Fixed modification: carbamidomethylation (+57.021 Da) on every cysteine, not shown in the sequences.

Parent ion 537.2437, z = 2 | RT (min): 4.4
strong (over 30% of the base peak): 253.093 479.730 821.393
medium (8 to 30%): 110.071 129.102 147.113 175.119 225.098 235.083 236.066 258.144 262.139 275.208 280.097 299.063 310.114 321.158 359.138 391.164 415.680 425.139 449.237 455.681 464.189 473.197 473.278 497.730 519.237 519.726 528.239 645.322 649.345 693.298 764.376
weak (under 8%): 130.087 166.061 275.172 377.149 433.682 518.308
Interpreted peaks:
147.113 y1
518.308 y4
649.345 y5
764.376 y6
821.393 y7
479.730 y8^2
253.093 b2
310.114 b3
425.139 b4
464.189 b8^2
129.102 y1-H2O
130.087 y1-NH3
235.083 b2-H2O
455.681 b8-NH3^2
225.098 a2
528.239 precursor-H2O^2
110.071 H immonium
Assignment: DHGDMTNRK (0.99)
Modifications: none
Chemical formula: C41H68N16O16S
Monoisotopic mass: 1072.4720 Da
Precursor error: +0.8 ppm
Matched intensity: 61%
Backbone bonds with an ion: 6 of 8
Observed mass: 1072.473 Da
Stretches of unproven order: T6-R8

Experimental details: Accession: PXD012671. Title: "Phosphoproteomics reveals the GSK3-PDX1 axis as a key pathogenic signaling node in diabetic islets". Organisms in this study: Homo sapiens and Mus musculus. Conditions of this sample: material: pancreatic islets. Cleavage enzyme: trypsin. Acquisition details: instrument Q Exactive, fragmentation HCD.